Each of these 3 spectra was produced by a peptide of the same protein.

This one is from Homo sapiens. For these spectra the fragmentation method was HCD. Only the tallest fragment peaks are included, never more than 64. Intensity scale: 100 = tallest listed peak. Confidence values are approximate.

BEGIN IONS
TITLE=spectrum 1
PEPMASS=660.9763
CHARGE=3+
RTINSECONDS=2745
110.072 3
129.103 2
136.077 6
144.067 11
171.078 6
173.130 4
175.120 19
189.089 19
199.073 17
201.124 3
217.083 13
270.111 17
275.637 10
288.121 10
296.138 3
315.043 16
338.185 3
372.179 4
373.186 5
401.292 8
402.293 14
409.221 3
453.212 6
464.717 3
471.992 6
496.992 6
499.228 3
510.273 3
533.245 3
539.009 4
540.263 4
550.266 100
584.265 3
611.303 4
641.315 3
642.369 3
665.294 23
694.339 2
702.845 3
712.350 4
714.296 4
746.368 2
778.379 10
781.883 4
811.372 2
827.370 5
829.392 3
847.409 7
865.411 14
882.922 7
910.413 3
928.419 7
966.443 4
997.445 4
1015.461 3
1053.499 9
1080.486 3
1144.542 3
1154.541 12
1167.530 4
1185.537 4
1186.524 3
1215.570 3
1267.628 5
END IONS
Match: N(+0.98)TAMASHLTSTSLDPYDR (firm)
Annotation: 110.072 is imm. H, 136.077 is imm. Y, 173.130 is internal-SL-CO, 175.120 is y1, 189.089 is a2, 199.073 is b2-H2O, 201.124 is internal-SL, 217.083 is b2, 270.111 is b3-H2O, 275.637 is y4 2+, 288.121 is b3, 296.138 is internal-ASH, 338.185 is internal-SHL, 409.221 is internal-ASHL, 453.212 is y3, 464.717 is b9 2+, 499.228 is b10-H2O 2+, 533.245 is y4-NH3, 550.266 is y4, 665.294 is y5, 694.339 is y12-NH3 2+, 702.845 is y12 2+, 714.296 is b7, 746.368 is y13 2+, 778.379 is y6, 781.883 is y14 2+, 827.370 is b8, 847.409 is y15 2+, 865.411 is y7, 882.922 is y16 2+, 910.413 is b9-H2O, 928.419 is b9, 997.445 is b10-H2O, 1015.461 is b10, 1053.499 is y9, 1154.541 is y10, 1185.537 is b12-H2O, 1186.524 is b12-NH3, 1267.628 is y11

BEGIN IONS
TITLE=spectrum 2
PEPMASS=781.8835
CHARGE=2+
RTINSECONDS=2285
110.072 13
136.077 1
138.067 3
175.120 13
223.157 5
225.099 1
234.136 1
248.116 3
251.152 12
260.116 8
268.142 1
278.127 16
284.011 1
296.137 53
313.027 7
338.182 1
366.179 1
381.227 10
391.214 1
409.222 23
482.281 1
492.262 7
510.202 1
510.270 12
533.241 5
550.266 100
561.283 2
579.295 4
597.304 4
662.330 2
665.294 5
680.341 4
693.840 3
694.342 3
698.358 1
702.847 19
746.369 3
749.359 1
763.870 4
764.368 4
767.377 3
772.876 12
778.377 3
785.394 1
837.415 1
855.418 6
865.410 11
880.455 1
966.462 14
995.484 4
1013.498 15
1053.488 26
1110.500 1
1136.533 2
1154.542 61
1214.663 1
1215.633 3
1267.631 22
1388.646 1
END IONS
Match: ASHLTSTSLDPYDR (firm)
Annotation: 110.072 is imm. H, 136.077 is imm. Y, 175.120 is y1, 223.157 is internal-HL-CO, 225.099 is internal-SH, 251.152 is internal-HL, 268.142 is a3, 278.127 is b3-H2O, 296.137 is b3, 338.182 is internal-SHL, 381.227 is a4, 391.214 is b4-H2O, 409.222 is b4, 492.262 is b5-H2O, 510.270 is b5, 533.241 is y4-NH3, 550.266 is y4, 579.295 is b6-H2O, 597.304 is b6, 665.294 is y5, 680.341 is b7-H2O, 693.840 is y12-H2O 2+, 694.342 is y12-H2O 2+ iso1, 698.358 is b7, 702.847 is y12 2+, 746.369 is y13 2+, 767.377 is b8-H2O, 772.876 is precursor-H2O 2+, 778.377 is y6, 865.410 is y7, 880.455 is b9-H2O, 966.462 is y8, 995.484 is b10-H2O, 1013.498 is b10, 1053.488 is y9, 1136.533 is y10-H2O, 1154.542 is y10, 1267.631 is y11, 1388.646 is b13

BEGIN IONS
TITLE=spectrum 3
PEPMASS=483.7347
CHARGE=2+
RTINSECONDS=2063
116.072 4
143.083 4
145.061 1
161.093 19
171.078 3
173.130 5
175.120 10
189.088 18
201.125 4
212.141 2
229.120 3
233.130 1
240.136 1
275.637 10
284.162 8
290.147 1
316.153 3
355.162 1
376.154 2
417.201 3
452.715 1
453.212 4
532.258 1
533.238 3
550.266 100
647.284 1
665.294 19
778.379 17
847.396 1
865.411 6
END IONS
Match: TSLDPYDR (firm)
Annotation: 161.093 is a2, 171.078 is b2-H2O, 173.130 is internal-SL-CO, 175.120 is y1, 189.088 is b2, 201.125 is internal-SL, 229.120 is internal-LD, 275.637 is y4 2+, 284.162 is b3-H2O, 290.147 is y2, 316.153 is internal-SLD, 376.154 is internal-DPY, 417.201 is b4, 453.212 is y3, 532.258 is y4-H2O, 533.238 is y4-NH3, 550.266 is y4, 647.284 is y5-H2O, 665.294 is y5, 778.379 is y6, 847.396 is y7-H2O, 865.411 is y7

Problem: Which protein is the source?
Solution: RNA-binding protein 4 (RBM4, Q9BWF3).

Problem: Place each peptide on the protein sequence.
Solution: NTAMASHLTSTSLDPYDR (257-274), ASHLTSTSLDPYDR (261-274), TSLDPYDR (267-274).

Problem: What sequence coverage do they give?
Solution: The sequence coverage is 18 of 364 residues, equal to 5%.